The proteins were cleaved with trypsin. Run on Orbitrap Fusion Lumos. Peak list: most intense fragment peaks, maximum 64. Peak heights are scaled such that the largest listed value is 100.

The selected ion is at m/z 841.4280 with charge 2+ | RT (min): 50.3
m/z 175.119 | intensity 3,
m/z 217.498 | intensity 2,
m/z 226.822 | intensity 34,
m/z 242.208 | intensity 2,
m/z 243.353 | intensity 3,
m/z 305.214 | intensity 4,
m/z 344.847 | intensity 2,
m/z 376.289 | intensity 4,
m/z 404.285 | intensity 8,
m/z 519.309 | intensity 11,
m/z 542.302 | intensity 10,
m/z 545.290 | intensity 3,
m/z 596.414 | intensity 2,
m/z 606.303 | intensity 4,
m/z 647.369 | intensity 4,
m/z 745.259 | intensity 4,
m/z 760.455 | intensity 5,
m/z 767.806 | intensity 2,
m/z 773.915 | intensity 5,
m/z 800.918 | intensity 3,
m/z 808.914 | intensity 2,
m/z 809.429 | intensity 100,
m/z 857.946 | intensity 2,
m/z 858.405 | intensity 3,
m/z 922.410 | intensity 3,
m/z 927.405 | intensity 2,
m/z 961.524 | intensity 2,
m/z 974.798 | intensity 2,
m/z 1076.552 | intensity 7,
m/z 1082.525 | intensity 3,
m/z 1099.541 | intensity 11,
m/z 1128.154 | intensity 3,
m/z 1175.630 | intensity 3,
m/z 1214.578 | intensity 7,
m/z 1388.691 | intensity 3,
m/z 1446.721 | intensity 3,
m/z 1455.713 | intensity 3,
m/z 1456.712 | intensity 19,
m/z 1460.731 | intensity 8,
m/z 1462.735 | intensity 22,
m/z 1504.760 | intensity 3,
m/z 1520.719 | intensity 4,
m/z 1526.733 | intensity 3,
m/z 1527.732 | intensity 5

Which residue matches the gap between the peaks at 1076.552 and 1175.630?
The difference is 99.078, which corresponds to valine (V), residue mass 99.068.

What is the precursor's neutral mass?
Result 1680.841 Da; calc: (m/z − 1.00728) × 2.

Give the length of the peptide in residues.
Number of residues: 12.

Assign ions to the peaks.
175.119 y1 +R; 606.303 y5; 922.410 y8 +SND; 404.285 b1 +(+304.21)-V; 519.309 b2 +D; 647.369 b3 +Q; 760.455 b4 +L; 961.524 b6 +SN; 1076.552 b7 +D; 1175.630 b8 +V; 542.302 y5-CH4SO; 858.405 y8-CH4SO; 1214.578 y11-CH4SO; 376.289 a1; 809.429 precursor-CH4SO 2+; 305.214 whole tag

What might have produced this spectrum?
(+304.21)-VDQLSNDVNAM(+15.99)R
Conf.: 99%

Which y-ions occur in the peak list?
y1, y5 and y8.

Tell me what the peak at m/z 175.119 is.
That's y1 at m/z 175.119, in other words the last residue (R), charge 1+.

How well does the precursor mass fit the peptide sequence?
Calculated m/z: 841.4286; error: -0.7 ppm.

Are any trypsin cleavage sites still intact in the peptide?
No missed sites.